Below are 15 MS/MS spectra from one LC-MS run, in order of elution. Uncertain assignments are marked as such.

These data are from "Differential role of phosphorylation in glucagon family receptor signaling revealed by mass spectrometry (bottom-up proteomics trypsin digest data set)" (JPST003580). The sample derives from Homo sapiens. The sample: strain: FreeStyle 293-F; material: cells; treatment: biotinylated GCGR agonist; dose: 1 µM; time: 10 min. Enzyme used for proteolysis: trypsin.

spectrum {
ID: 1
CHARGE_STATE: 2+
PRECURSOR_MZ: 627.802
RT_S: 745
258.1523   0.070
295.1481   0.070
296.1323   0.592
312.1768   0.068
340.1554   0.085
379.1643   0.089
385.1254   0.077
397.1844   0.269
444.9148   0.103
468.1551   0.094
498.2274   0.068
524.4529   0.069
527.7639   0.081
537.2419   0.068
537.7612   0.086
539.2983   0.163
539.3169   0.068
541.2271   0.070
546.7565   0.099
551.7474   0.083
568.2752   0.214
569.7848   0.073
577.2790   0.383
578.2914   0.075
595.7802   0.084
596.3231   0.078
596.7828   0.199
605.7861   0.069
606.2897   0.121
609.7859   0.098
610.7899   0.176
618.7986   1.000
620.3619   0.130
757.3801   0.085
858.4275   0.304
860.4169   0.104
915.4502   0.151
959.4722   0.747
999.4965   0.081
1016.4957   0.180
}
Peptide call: TH[Carbamidomethyl]TTMSGVAHR - 0.85
Modified residues: carbamidomethylation on H2
Organism: Homo sapiens
Fragment matches: 312.1768 is y(2)+ | 539.2983 is y(5)+ | 757.3801 is y(7)+ | 858.4275 is y(8)+ | 959.4722 is y(9)+ | 577.2790 is y(10)++ | 296.1323 is b(2)+ | 397.1844 is b(3)+ | 498.2274 is b(4)+ | 295.1481 is y(2)-NH3+ | 568.2752 is y(10)-H2O++ | 618.7986 is parent-H2O++

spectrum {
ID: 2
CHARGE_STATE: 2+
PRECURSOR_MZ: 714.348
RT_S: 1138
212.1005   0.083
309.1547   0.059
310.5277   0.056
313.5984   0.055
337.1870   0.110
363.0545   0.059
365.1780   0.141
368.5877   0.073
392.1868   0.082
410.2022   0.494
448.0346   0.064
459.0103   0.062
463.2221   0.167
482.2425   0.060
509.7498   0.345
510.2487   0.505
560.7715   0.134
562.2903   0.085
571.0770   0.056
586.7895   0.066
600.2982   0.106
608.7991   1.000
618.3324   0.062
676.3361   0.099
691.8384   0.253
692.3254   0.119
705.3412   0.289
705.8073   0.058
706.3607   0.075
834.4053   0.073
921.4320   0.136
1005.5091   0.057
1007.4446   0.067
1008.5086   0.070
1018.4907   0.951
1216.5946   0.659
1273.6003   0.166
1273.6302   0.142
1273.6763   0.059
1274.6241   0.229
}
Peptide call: [Carbamidomethyl]-PGPTPSGTNVGSSGR - 0.90
Modified residues: carbamidomethylation on the N-terminus
Organism: Homo sapiens
Fragment matches: 463.2221 is y(5)+ | 562.2903 is y(6)+ | 676.3361 is y(7)+ | 834.4053 is y(9)+ | 921.4320 is y(10)+ | 1018.4907 is y(11)+ | 509.7498 is y(11)++ | 1216.5946 is y(13)+ | 608.7991 is y(13)++ | 1273.6003 is y(14)+ | 212.1005 is b(2)+ | 309.1547 is b(3)+ | 410.2022 is b(4)+ | 600.2982 is y(13)-NH3++ | 392.1868 is b(4)-H2O+ | 705.3412 is parent-H2O++

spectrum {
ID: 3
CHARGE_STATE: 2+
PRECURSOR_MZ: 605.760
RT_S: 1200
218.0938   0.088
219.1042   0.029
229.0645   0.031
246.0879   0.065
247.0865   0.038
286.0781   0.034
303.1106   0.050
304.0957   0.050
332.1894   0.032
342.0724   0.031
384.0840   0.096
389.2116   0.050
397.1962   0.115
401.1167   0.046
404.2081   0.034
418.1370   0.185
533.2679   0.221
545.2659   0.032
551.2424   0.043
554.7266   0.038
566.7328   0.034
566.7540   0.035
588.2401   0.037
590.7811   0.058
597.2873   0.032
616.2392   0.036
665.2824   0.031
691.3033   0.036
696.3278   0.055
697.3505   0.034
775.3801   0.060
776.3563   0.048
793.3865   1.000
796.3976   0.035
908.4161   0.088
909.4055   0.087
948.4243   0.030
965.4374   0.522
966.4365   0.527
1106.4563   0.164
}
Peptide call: NMGDPYGSGGQK - 0.99
Modified residues: none
Organism: Homo sapiens
Fragment matches: 332.1894 is y(3)+ | 389.2116 is y(4)+ | 533.2679 is y(6)+ | 696.3278 is y(7)+ | 793.3865 is y(8)+ | 397.1962 is y(8)++ | 908.4161 is y(9)+ | 965.4374 is y(10)+ | 246.0879 is b(2)+ | 303.1106 is b(3)+ | 418.1370 is b(4)+ | 775.3801 is y(8)-H2O+ | 776.3563 is y(8)-NH3+ | 948.4243 is y(10)-NH3+ | 229.0645 is b(2)-NH3+ | 401.1167 is b(4)-NH3+ | 218.0938 is a(2)+ | 304.0957 is MGD internal | 966.4365 is y(10)+ isotope

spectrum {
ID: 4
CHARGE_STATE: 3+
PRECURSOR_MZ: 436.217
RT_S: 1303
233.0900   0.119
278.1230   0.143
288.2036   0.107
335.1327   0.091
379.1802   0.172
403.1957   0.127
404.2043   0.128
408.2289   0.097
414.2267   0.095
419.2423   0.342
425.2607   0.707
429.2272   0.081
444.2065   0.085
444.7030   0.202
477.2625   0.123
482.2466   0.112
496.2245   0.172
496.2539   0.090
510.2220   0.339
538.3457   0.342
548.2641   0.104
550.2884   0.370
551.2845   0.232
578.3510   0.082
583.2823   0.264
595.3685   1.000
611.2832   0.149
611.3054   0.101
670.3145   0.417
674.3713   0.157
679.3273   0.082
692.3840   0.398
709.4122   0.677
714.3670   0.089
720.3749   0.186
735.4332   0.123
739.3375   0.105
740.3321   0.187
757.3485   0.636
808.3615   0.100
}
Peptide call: [Carbamidomethyl]-RREEEMMIR - 0.60; alternatively RRE[Carbamidomethyl]EEMMIR - 0.05
The site of the modification is ambiguous.
Fragment matches, assuming the first: 288.2036 is y(2)+ | 419.2423 is y(3)+ | 550.2884 is y(4)+ | 679.3273 is y(5)+ | 808.3615 is y(6)+ | 757.3485 is b(5)+ | 379.1802 is b(5)++ | 444.7030 is b(6)++ | 510.2220 is b(7)++ | 482.2466 is b(3)-NH3+ | 611.2832 is b(4)-NH3+ | 739.3375 is b(5)-H2O+ | 740.3321 is b(5)-NH3+

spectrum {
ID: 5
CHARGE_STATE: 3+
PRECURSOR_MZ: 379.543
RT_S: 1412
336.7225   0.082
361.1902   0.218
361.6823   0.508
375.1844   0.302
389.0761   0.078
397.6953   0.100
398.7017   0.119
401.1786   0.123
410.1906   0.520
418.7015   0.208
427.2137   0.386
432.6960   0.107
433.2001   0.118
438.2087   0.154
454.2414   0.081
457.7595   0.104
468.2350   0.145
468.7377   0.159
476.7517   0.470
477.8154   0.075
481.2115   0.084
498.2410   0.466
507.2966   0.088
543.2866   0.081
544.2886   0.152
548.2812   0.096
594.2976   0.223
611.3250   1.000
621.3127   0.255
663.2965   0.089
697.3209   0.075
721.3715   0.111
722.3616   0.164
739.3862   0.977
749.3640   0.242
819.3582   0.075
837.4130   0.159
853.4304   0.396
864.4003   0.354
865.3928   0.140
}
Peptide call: ALVNQLHE[Carbamidomethyl]R - 0.45; alternatively ALVNQLH[Carbamidomethyl]ER - 0.30
The site of the modification is ambiguous.
Fragment matches, assuming the first: 498.2410 is y(3)+ | 611.3250 is y(4)+ | 739.3862 is y(5)+ | 853.4304 is y(6)+ | 427.2137 is y(6)++ | 476.7517 is y(7)++ | 481.2115 is y(3)-NH3+ | 594.2976 is y(4)-NH3+ | 721.3715 is y(5)-H2O+ | 722.3616 is y(5)-NH3+ | 361.6823 is y(5)-NH3++ | 418.7015 is y(6)-NH3++ | 468.2350 is y(7)-NH3++ | 468.7377 is y(7)-NH3++ isotope

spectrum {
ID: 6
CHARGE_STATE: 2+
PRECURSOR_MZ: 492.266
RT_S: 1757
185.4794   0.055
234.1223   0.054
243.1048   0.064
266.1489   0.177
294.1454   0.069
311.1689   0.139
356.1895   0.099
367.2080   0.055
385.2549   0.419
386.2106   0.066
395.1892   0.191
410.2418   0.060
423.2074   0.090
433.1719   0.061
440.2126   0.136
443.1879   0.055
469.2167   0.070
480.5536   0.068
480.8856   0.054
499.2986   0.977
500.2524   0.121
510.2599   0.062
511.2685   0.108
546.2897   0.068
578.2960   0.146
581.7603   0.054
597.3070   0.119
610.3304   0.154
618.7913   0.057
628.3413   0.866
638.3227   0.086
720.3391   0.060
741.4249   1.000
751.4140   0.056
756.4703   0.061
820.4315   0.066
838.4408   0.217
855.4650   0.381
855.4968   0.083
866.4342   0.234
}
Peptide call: [Carbamidomethyl]-ANLENPIR - 0.90
Modified residues: carbamidomethylation on the N-terminus
Organism: Homo sapiens
Fragment matches: 385.2549 is y(3)+ | 499.2986 is y(4)+ | 628.3413 is y(5)+ | 741.4249 is y(6)+ | 855.4650 is y(7)+ | 243.1048 is b(2)+ | 356.1895 is b(3)+ | 610.3304 is y(5)-H2O+ | 838.4408 is y(7)-NH3+

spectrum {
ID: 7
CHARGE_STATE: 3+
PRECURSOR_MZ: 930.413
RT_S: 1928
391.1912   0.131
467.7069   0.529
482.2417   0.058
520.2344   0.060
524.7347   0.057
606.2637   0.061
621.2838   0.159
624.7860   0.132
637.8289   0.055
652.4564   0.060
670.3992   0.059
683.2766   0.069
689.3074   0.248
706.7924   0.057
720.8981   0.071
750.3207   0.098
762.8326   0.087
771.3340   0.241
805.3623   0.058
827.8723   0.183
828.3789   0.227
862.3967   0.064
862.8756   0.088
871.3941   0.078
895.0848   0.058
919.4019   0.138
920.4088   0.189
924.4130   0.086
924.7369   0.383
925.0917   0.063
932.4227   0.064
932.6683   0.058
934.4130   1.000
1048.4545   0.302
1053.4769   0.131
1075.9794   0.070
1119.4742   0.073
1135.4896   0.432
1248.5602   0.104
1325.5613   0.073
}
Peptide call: [Carbamidomethyl]-RGPNYTSGYGTNSELSNPSETESER - 0.45
Fragment matches: 391.1912 is y(3)+ | 520.2344 is y(4)+ | 621.2838 is y(5)+ | 750.3207 is y(6)+ | 934.4130 is y(8)+ | 467.7069 is y(8)++ | 1048.4545 is y(9)+ | 524.7347 is y(9)++ | 1135.4896 is y(10)+ | 1248.5602 is y(11)+ | 624.7860 is y(11)++ | 689.3074 is y(12)++ | 482.2417 is b(4)+ | 1053.4769 is b(9)+ | 606.2637 is b(11)++ | 1325.5613 is b(12)+ | 771.3340 is b(14)++ | 827.8723 is b(15)++ | 871.3941 is b(16)++ | 762.8326 is b(14)-NH3++ | 862.3967 is b(16)-H2O++ | 862.8756 is b(16)-NH3++ | 919.4019 is b(17)-H2O++ | 1075.9794 is b(20)-H2O++ | 924.4130 is parent-H2O+++ | 924.7369 is parent-NH3+++ | 828.3789 is b(15)++ isotope

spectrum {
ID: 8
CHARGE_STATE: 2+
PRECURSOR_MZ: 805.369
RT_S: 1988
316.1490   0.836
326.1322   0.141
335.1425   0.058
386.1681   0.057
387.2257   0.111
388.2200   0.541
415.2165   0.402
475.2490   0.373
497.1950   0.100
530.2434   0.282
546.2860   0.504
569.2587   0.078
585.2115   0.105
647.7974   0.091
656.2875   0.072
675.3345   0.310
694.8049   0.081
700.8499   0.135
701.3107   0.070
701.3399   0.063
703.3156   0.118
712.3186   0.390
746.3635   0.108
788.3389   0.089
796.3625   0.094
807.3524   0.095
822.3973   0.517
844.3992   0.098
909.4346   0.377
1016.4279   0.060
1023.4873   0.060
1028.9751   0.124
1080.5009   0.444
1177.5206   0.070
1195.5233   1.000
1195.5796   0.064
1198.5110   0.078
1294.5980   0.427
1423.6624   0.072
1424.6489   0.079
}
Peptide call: SVEVDGNSFEASGPSK - 0.99
Modified residues: none
Organism: Homo sapiens
Fragment matches: 388.2200 is y(4)+ | 475.2490 is y(5)+ | 546.2860 is y(6)+ | 675.3345 is y(7)+ | 822.3973 is y(8)+ | 909.4346 is y(9)+ | 1023.4873 is y(10)+ | 1080.5009 is y(11)+ | 1195.5233 is y(12)+ | 1294.5980 is y(13)+ | 647.7974 is y(13)++ | 712.3186 is y(14)++ | 316.1490 is b(3)+ | 415.2165 is b(4)+ | 530.2434 is b(5)+ | 701.3107 is b(7)+ | 788.3389 is b(8)+ | 1177.5206 is y(12)-H2O+ | 703.3156 is y(14)-H2O++ | 569.2587 is b(6)-H2O+ | 387.2257 is a(4)+ | 796.3625 is parent-H2O++ | 386.1681 is VDGN internal

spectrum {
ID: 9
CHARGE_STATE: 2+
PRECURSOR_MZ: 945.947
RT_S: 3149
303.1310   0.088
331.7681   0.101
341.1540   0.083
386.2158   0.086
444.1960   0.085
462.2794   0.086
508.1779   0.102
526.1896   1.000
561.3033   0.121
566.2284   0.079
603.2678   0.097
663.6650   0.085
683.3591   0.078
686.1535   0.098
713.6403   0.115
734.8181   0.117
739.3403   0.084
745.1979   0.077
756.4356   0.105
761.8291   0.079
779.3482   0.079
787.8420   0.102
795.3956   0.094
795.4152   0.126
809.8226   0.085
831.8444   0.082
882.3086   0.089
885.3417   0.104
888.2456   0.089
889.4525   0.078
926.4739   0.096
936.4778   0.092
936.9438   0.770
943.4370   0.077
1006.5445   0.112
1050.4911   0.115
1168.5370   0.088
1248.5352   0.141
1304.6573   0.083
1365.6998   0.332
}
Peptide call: [Carbamidomethyl]-EDSHPFDLGLYNEAVK - 0.35
Fragment matches: 1006.5445 is y(9)+ | 561.3033 is y(10)++ | 1365.6998 is y(12)+ | 683.3591 is y(12)++ | 795.3956 is y(14)++ | 526.1896 is b(4)+ | 885.3417 is b(7)+ | 1168.5370 is b(10)+ | 787.8420 is b(13)++ | 508.1779 is b(4)-H2O+ | 936.9438 is parent-H2O++

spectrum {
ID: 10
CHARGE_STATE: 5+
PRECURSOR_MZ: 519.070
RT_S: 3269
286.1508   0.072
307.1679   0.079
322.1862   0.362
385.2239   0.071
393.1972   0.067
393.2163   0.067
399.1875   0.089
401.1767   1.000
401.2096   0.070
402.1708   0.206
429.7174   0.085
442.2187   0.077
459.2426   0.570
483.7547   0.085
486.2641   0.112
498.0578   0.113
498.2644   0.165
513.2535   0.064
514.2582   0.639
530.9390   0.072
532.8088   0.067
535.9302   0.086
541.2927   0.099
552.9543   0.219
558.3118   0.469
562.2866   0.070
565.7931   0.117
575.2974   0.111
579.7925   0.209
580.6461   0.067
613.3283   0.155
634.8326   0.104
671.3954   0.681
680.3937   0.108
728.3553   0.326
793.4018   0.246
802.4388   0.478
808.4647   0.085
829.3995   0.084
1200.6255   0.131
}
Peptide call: REDIVDTM[Carbamidomethyl]VFKPSDVMLVHFR - 0.65; alternatively REDIVDTMVFK[Carbamidomethyl]PSDVMLVHFR - 0.10
The site of the modification is ambiguous.
Fragment matches, assuming the first: 322.1862 is y(2)+ | 459.2426 is y(3)+ | 558.3118 is y(4)+ | 671.3954 is y(5)+ | 802.4388 is y(6)+ | 1200.6255 is y(10)+ | 286.1508 is b(2)+ | 401.1767 is b(3)+ | 514.2582 is b(4)+ | 613.3283 is b(5)+ | 307.1679 is b(5)++ | 728.3553 is b(6)+ | 829.3995 is b(7)+ | 442.2187 is y(3)-NH3+ | 541.2927 is y(4)-NH3+ | 486.2641 is a(4)+ | 399.1875 is PSDV internal

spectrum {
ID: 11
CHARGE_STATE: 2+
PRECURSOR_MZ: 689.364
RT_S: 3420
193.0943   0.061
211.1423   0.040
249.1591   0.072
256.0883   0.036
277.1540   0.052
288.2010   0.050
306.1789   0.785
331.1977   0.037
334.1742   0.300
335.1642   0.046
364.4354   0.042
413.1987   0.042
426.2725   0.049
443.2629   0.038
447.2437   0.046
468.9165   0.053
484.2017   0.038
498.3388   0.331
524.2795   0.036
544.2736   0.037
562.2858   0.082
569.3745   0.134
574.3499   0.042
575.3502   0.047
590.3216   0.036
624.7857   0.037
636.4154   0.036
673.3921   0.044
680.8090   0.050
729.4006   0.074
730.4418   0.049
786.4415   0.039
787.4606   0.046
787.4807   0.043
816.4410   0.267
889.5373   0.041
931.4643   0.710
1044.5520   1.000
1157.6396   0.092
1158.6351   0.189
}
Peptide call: [Carbamidomethyl]-YLLDSC[Carbamidomethyl]APLLR - 0.80
Fragment matches: 288.2010 is y(2)+ | 498.3388 is y(4)+ | 569.3745 is y(5)+ | 729.4006 is y(6)+ | 816.4410 is y(7)+ | 931.4643 is y(8)+ | 1044.5520 is y(9)+ | 1157.6396 is y(10)+ | 334.1742 is b(2)+ | 562.2858 is b(4)+ | 544.2736 is b(4)-H2O+ | 193.0943 is a(1)+ | 306.1789 is a(2)+ | 211.1423 is PL internal

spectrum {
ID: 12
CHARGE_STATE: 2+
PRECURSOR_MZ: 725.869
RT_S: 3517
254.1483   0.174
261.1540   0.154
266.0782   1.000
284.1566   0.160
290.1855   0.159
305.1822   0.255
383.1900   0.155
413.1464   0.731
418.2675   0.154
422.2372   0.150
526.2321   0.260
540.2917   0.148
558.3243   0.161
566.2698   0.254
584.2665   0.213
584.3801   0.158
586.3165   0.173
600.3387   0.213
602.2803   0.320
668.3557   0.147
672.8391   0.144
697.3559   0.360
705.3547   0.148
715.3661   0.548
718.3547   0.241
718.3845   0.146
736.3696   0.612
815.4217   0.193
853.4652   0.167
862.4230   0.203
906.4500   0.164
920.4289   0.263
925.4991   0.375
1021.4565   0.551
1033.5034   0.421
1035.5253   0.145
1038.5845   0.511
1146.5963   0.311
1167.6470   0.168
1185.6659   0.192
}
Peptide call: IGTVSQEPILFSC[Carbamidomethyl] - 0.80
Fragment matches: 266.0782 is y(2)+ | 413.1464 is y(3)+ | 526.2321 is y(4)+ | 736.3696 is y(6)+ | 586.3165 is b(6)+ | 715.3661 is b(7)+ | 925.4991 is b(9)+ | 1038.5845 is b(10)+ | 1185.6659 is b(11)+ | 718.3547 is y(6)-H2O+ | 254.1483 is b(3)-H2O+ | 697.3559 is b(7)-H2O+ | 1167.6470 is b(11)-H2O+ | 558.3243 is a(6)+

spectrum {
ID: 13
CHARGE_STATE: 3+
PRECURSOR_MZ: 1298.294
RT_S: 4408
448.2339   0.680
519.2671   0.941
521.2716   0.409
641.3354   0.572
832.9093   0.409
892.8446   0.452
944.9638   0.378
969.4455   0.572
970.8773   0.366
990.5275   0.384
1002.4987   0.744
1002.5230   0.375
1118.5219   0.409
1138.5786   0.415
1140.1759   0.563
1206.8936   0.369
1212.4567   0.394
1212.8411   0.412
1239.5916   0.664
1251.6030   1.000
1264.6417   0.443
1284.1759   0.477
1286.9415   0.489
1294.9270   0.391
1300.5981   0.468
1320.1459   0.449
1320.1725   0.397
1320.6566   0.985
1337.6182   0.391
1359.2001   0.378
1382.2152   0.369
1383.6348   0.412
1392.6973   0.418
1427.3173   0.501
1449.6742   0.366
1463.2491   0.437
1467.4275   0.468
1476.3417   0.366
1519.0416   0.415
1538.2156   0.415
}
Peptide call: none found

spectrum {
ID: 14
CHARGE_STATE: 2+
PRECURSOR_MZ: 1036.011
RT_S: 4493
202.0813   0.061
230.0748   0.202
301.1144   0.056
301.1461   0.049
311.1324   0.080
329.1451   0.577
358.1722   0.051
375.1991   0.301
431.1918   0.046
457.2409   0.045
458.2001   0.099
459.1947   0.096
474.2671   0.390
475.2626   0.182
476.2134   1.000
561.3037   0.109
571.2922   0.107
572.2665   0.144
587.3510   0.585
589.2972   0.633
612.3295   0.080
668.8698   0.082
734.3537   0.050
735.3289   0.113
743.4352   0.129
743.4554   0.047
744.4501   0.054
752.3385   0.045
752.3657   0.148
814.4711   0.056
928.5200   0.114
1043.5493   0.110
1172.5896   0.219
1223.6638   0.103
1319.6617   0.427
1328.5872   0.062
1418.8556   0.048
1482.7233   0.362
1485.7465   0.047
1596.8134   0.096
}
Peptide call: [Carbamidomethyl]-DGVFLYFEDNAGVIVNNK - 0.55; alternatively D[Carbamidomethyl]GVFLYFEDNAGVIVNNK - 0.10
The site of the modification is ambiguous.
Fragment matches, assuming the first: 375.1991 is y(3)+ | 474.2671 is y(4)+ | 587.3510 is y(5)+ | 743.4352 is y(7)+ | 814.4711 is y(8)+ | 928.5200 is y(9)+ | 1043.5493 is y(10)+ | 1172.5896 is y(11)+ | 1319.6617 is y(12)+ | 1482.7233 is y(13)+ | 230.0748 is b(2)+ | 329.1451 is b(3)+ | 476.2134 is b(4)+ | 589.2972 is b(5)+ | 752.3657 is b(6)+ | 1328.5872 is b(11)+ | 358.1722 is y(3)-NH3+ | 457.2409 is y(4)-NH3+ | 311.1324 is b(3)-H2O+ | 458.2001 is b(4)-H2O+ | 571.2922 is b(5)-H2O+ | 734.3537 is b(6)-H2O+ | 202.0813 is a(2)+ | 561.3037 is a(5)+ | 301.1144 is DNA internal

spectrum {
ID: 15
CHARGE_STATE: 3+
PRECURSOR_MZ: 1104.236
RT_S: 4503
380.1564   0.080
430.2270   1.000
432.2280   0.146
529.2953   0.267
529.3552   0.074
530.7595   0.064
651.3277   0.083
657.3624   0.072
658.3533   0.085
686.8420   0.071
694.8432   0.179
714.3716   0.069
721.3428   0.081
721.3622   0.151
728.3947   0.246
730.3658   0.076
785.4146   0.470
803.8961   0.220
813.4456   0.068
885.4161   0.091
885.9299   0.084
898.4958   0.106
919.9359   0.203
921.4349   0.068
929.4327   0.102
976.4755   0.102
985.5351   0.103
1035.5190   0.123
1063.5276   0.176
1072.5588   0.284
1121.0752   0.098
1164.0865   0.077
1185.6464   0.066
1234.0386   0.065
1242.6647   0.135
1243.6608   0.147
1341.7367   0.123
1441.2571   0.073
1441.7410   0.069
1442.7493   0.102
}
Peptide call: [Carbamidomethyl]-ASLDRPFTNLESAFYSIVGLSSLGAQVPDAK - 0.55
Fragment matches: 430.2270 is y(4)+ | 529.2953 is y(5)+ | 657.3624 is y(6)+ | 728.3947 is y(7)+ | 785.4146 is y(8)+ | 898.4958 is y(9)+ | 985.5351 is y(10)+ | 1072.5588 is y(11)+ | 1185.6464 is y(12)+ | 1242.6647 is y(13)+ | 1341.7367 is y(14)+ | 651.3277 is b(11)++ | 694.8432 is b(12)++ | 730.3658 is b(13)++ | 803.8961 is b(14)++ | 885.4161 is b(15)++ | 1063.5276 is b(19)++ | 1441.2571 is b(27)++ | 721.3622 is b(13)-H2O++ | 919.9359 is b(16)-H2O++ | 976.4755 is b(17)-H2O++ | 1243.6608 is y(13)+ isotope